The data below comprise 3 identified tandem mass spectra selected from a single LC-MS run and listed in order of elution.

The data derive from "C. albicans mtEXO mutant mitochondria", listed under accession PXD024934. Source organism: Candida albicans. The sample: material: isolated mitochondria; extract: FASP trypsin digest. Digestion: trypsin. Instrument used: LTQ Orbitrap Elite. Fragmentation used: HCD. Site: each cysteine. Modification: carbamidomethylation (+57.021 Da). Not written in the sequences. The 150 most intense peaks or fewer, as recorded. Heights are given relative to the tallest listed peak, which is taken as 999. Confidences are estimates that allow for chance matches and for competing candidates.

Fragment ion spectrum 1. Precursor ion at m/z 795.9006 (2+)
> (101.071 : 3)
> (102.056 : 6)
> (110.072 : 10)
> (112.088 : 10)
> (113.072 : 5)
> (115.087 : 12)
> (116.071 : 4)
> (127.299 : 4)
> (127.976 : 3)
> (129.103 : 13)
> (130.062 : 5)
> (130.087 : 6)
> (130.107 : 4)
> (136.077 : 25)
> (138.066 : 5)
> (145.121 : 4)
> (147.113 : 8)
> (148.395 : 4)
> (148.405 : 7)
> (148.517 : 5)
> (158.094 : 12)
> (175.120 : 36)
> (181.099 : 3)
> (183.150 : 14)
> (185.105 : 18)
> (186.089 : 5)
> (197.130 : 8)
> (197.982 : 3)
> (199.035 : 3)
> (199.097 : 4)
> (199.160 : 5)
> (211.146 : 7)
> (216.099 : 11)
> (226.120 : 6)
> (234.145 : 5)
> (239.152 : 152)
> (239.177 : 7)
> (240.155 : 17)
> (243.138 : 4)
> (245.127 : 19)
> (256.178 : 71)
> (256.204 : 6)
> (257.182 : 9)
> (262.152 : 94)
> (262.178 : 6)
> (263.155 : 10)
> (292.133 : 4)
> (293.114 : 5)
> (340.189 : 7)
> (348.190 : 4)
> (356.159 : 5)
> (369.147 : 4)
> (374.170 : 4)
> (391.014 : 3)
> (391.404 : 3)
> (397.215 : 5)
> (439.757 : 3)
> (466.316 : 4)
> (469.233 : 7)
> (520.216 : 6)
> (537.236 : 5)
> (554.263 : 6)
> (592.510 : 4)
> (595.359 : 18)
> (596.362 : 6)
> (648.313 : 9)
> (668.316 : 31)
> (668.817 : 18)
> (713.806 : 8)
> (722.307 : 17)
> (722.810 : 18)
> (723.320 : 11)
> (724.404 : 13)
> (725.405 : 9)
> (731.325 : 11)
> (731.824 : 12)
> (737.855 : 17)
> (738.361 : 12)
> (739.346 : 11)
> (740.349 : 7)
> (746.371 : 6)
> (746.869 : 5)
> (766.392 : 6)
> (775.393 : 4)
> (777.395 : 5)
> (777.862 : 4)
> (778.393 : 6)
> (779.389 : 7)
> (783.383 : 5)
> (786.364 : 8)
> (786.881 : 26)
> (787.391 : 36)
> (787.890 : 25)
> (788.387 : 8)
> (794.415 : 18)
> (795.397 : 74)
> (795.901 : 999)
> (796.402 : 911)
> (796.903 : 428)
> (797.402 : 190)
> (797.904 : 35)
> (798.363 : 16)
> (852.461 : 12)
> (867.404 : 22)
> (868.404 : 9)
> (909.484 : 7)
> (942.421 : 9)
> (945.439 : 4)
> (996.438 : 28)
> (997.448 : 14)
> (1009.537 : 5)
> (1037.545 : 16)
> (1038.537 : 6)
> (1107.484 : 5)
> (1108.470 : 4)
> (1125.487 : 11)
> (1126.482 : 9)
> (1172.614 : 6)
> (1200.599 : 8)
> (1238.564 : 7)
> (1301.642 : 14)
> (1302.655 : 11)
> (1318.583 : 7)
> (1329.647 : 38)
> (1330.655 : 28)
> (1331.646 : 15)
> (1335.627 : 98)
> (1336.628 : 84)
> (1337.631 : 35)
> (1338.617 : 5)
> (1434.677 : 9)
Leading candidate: VRPLEEQGQYESR [near certain]
Protein: Oxysterol-binding protein-like protein OBPa (OBPA, Q9UW25)
Position in protein: 312-324
Matched peaks:
precursor^2	795.901
precursor^2 isotope	796.402
precursor^2 2nd isotope	796.903
precursor^2 3rd isotope	797.402
b2-NH3	239.152
y11	1335.627
y2	262.152
y11 isotope	1336.628
b2	256.178
b11	1329.647
precursor-NH3^2	787.391
y1	175.120
y11 2nd isotope	1337.631
y11^2	668.316
b11 isotope	1330.655
y8	996.438
immonium Y	136.077
precursor-NH3^2 isotope	787.890
y7	867.404
y2-NH3	245.127
y11^2 isotope	668.817
b5	595.359
y12-NH3^2	737.855
b2-NH3 isotope	240.155
y6-NH3	722.307
b9	1037.545
y8 isotope	997.448
int(PL-CO)	183.150
b6	724.404
y1-NH3	158.094
b7	852.461
y12-NH3^2 isotope	738.361
y6	739.346
y9	1125.487
immonium R-NH3	112.088
y2 isotope	263.155
y9 isotope	1126.482
b2 isotope	257.182
y7 isotope	868.404
b6 isotope	725.405
b10	1200.599
precursor-NH3^2 2nd isotope	788.387
int(PLE)	340.189
b8	909.484
int(PL)	211.146
y6 isotope	740.349
y10	1238.564
int(PLEE)	469.233
y4	554.263
y12^2	746.371
b5 isotope	596.362
a10	1172.614
immonium E	102.056
y9-H2O	1107.484
y12^2 isotope	746.869
y4-NH3	537.236
int(YE)	293.114
int(QG)	186.089
b4	466.316
y9-NH3	1108.470
y3-NH3	374.170
int(QY)	292.133
immonium Q	101.071

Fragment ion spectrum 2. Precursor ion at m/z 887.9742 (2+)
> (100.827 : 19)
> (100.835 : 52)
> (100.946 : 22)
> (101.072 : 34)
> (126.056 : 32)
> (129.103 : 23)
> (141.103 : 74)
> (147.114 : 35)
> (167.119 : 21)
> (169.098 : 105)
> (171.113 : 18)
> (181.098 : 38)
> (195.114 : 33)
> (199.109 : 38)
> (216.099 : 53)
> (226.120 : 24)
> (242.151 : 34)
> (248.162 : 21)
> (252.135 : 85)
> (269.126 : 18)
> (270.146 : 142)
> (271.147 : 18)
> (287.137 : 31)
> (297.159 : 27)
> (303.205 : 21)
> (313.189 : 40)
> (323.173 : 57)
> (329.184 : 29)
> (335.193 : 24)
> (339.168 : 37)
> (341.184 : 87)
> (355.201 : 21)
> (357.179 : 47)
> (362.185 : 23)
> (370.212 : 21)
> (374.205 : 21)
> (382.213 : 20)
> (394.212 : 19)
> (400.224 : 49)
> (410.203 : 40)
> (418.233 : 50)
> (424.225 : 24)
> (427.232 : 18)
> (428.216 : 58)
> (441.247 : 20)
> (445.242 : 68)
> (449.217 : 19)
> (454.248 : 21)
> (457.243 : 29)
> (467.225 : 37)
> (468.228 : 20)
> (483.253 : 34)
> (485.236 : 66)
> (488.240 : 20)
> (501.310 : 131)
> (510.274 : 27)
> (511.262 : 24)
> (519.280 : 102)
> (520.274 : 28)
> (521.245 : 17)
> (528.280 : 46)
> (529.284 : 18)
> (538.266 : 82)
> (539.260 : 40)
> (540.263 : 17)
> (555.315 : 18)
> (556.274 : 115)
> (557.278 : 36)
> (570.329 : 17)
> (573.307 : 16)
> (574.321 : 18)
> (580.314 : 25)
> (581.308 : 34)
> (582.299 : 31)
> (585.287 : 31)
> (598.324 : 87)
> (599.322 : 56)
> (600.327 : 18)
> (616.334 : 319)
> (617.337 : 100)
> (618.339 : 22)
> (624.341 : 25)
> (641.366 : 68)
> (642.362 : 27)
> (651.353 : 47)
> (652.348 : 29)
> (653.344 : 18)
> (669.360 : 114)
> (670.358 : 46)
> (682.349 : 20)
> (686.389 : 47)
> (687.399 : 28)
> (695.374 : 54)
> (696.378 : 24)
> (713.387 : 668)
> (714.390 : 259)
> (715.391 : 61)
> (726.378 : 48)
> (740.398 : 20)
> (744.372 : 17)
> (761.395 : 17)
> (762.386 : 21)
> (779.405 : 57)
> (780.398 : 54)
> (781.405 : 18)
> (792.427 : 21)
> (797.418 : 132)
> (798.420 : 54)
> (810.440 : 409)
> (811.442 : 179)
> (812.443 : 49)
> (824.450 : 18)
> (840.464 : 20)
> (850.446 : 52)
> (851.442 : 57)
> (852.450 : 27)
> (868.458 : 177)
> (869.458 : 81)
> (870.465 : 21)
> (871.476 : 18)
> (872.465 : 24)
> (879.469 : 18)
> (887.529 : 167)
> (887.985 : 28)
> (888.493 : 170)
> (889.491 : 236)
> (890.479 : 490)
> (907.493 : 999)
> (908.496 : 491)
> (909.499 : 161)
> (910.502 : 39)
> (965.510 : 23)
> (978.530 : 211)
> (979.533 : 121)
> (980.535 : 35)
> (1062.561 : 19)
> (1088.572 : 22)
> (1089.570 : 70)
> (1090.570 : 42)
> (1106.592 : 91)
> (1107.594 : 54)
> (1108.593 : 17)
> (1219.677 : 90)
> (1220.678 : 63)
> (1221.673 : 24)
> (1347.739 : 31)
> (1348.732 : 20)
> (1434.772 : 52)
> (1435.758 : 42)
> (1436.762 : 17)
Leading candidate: APTASQLQAPPPPPSSTK [near certain]
Protein: Lipid-binding protein (LSP1, Q59KV8)
Position in protein: 12-29
Matched peaks:
y9	907.493
y7	713.387
y9 isotope	908.496
y8	810.440
y6	616.334
y7 isotope	714.390
y10	978.530
y8 isotope	811.442
b9	868.458
y9 2nd isotope	909.499
b3	270.146
b8	797.418
y10 isotope	979.533
b6	556.274
b7	669.360
b2	169.098
y5	519.280
y6 isotope	617.337
y11	1106.592
y12	1219.677
b4	341.184
y6-H2O	598.324
b3-H2O	252.135
b6-H2O	538.266
b9 isotope	869.458
a2	141.103
y11-NH3	1089.570
y9-H2O^2	445.242
a7	641.366
int(PTASQ)	485.236
y12 isotope	1220.678
y7 2nd isotope	715.391
b5	428.216
b4-H2O	323.173
b8-H2O	779.405
y6-H2O isotope	599.322
y11 isotope	1107.594
b8 isotope	798.420
y7-H2O	695.374
b8-NH3	780.398
int(SQ)	216.099
b9-H2O	850.446
y14	1434.772
a5	400.224
y8 2nd isotope	812.443
b7-H2O	651.353
int(PTAS)	357.179
a6	528.280
b7 isotope	670.358
y11-NH3 isotope	1090.570
a4	313.189
b5-H2O	410.203
y9 3rd isotope	910.502
int(PT)	199.109
int(PT-H2O)	181.098
b6 isotope	557.278
y1	147.114
y10 2nd isotope	980.535
immonium Q	101.072
a3	242.151
int(PP)	195.114
int(ASQ)	287.137
y13	1347.739
int(SQL)	329.184
int(SQLQ)	457.243
int(QAP)	297.159
y7-H2O isotope	696.378
y3	335.193
y12 2nd isotope	1221.673
b10	965.510
y1-H2O	129.103
y11-H2O	1088.572
y6 2nd isotope	618.339
int(QLQ)	370.212
b9 2nd isotope	870.465
y2	248.162
int(PP-CO)	167.119
y8-H2O	792.427
y9^2	454.248
int(QLQA)	441.247
y13 isotope	1348.732
a9	840.464
int(QAPP)	394.212
b11	1062.561
a6 isotope	529.284
b8-NH3 isotope	781.405
int(PT-CO)	171.113
int(ASQ-H2O)	269.126
b3 isotope	271.147
precursor-NH3^2	879.469
y6-H2O 2nd isotope	600.327
y11 2nd isotope	1108.593
int(PPPPPS)	573.307

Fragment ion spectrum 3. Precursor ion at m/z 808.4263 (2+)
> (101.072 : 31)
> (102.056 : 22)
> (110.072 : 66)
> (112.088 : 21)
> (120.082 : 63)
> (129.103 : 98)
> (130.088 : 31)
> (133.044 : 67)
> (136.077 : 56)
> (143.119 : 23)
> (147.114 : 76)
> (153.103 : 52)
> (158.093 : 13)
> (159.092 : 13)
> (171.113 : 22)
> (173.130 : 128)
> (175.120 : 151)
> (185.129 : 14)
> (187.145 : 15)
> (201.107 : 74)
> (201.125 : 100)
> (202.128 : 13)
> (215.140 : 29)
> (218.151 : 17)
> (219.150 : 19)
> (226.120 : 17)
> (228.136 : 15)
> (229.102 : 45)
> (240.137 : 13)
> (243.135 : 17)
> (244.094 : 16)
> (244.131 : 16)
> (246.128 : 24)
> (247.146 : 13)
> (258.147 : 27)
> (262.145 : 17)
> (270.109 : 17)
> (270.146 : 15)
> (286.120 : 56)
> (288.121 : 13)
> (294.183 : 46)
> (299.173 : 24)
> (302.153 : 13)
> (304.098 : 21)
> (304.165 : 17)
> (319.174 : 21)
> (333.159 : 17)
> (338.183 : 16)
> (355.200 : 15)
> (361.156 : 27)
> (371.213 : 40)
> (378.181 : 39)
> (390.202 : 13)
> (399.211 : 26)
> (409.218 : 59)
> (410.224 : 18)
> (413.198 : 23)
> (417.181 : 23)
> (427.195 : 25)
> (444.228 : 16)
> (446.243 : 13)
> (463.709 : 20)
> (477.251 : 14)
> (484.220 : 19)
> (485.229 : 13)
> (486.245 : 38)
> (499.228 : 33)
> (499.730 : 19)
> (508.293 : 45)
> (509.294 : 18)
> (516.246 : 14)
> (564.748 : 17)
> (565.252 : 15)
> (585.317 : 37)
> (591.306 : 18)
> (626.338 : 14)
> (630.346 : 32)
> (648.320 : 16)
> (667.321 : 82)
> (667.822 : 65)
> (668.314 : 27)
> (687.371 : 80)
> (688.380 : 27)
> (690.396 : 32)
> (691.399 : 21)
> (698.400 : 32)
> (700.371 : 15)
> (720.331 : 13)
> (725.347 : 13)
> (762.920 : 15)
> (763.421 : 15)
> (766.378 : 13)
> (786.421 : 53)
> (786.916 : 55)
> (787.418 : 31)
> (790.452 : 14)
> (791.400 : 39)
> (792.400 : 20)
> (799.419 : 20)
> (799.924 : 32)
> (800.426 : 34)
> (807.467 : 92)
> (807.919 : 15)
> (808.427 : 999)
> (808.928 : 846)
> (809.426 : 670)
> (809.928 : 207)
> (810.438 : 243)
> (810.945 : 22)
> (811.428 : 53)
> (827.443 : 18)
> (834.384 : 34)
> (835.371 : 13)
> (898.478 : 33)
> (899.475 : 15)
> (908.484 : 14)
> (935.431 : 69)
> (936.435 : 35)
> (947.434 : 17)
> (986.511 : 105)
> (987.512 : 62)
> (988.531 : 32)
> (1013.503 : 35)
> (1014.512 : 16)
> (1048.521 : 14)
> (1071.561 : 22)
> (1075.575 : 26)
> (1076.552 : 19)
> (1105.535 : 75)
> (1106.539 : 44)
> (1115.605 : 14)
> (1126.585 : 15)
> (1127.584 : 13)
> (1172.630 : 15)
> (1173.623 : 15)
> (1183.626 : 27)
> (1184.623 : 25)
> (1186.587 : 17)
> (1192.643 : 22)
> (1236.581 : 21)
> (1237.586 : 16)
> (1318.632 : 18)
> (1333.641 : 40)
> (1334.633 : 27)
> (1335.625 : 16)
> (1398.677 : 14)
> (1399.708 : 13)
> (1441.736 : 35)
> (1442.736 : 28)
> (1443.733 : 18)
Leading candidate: TVCLRPAGIFGPGDR [near certain]
Protein: Sterol-4-alpha-carboxylate 3-dehydrogenase ERG26, decarboxylating (ERG26, Q5A1B0)
Position in protein: 174-188
Matched peaks:
precursor^2	808.427
precursor^2 isotope	808.928
precursor^2 2nd isotope	809.426
precursor^2 3rd isotope	809.928
y1	175.120
a2	173.130
y10	986.511
b2	201.125
immonium C(cam)	133.044
immonium F	120.082
y10 isotope	987.512
b14	1441.736
precursor-NH3^2 isotope	800.426
b5	630.346
precursor-NH3^2	799.924
b14 isotope	1442.736
b3	361.156
y4-NH3	427.195
immonium R-NH3	112.088
precursor-H2O^2	799.419
y5-NH3	484.220
b14 2nd isotope	1443.733
int(PGD)	270.109
int(PAG)	226.120
a3	333.159
y4	444.228
y6	648.320
b11	1172.630
b10	1115.605
b12-H2O^2	626.338
y1-NH3	158.093
int(FGP)	302.153
b2 isotope	202.128
Further peaks fit a co-eluting peptide: NGIPMGITNENVCAK/2 at m/z 809.39, with y1 147.114, y2 218.151, y3 378.181, y4 477.251, y7 834.384, y8 935.431, y9 1048.521, y10 1105.535, y11 1236.581, y12 1333.641